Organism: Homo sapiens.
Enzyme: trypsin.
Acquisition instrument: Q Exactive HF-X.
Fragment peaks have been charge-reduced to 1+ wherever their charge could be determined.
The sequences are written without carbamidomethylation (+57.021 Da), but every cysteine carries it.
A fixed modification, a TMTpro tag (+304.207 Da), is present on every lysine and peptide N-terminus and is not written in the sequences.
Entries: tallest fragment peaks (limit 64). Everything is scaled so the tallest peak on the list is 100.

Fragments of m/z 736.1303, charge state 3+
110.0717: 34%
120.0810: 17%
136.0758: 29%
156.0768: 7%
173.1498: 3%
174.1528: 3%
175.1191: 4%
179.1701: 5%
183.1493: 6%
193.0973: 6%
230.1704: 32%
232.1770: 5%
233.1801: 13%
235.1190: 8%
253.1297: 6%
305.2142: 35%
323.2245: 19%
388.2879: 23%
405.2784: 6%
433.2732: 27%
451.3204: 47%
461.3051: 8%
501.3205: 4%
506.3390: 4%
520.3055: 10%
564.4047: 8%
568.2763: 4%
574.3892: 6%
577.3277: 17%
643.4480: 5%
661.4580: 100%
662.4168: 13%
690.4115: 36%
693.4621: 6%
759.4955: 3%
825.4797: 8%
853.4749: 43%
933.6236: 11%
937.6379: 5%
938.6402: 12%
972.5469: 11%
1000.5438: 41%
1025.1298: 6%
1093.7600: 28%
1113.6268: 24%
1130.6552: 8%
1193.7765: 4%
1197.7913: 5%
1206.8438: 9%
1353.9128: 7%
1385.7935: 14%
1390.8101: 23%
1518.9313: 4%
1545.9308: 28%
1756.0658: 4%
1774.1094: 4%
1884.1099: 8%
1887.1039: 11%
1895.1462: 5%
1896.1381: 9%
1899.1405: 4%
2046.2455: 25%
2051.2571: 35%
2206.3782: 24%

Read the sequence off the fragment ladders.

From precursor m/z 736.1303 and charge 3+, the neutral mass comes to 2205.369 Da.

The y-ion series, read from the C-terminus, with a start of 19.018 (water plus a proton):
y1 451.3204: +432.3026 = K(+304.21)
y2 564.4047: +113.0843 = L/I
y3 661.4580: +97.0533 = P
y4 1093.7600: +432.3020 = K(+304.21)
y5 1206.8438: +113.0838 = L/I
y6 1353.9128: +147.0690 = F
y 1774.1094: +420.1966 = a gap of unknown composition
The last y ion falls 432.27 short of MH+, which corresponds to Q with the terminal +304.21

b series (read from the N-terminus; start 1.007, a proton):
b1 433.2732: +432.2659 = Q with the terminal +304.21
b2 520.3055: +87.0323 = S
b3 577.3277: +57.0222 = G
b4 690.4115: +113.0838 = L/I
b5 853.4749: +163.0634 = Y
b6 1000.5438: +147.0689 = F
b7 1113.6268: +113.0830 = L/I
b8 1545.9308: +432.3040 = K(+304.21)
b10 1756.0658: +210.1350 = a gap that may be L/I + P (this step gives no order)
Delta mass, final b ion to full peptide (MH+ minus water): 432.30 = K(+304.21)

Assigned peptide QSGLYFIKPLK, theoretical mass 2205.371 Da. The ladders do not distinguish L from I.

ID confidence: confident, 99%
Assigned peaks: 120.0810 -> imm(F) | 136.0758 -> imm(Y) | 305.2142 -> tag ion | 405.2784 -> a1 | 433.2732 -> b1 | 451.3204 -> y1 | 520.3055 -> b2 | 564.4047 -> y2 | 577.3277 -> b3 | 643.4480 -> y3-H2O | 661.4580 -> y3 | 662.4168 -> a4 | 690.4115 -> b4 | 693.4621 -> internal FIK | 825.4797 -> a5 | 853.4749 -> b5 | 972.5469 -> a6 | 1000.5438 -> b6 | 1093.7600 -> y4 | 1113.6268 -> b7 | 1206.8438 -> y5 | 1353.9128 -> y6 | 1545.9308 -> b8 | 1756.0658 -> b10 | 1774.1094 -> y10 | 2206.3782 -> precursor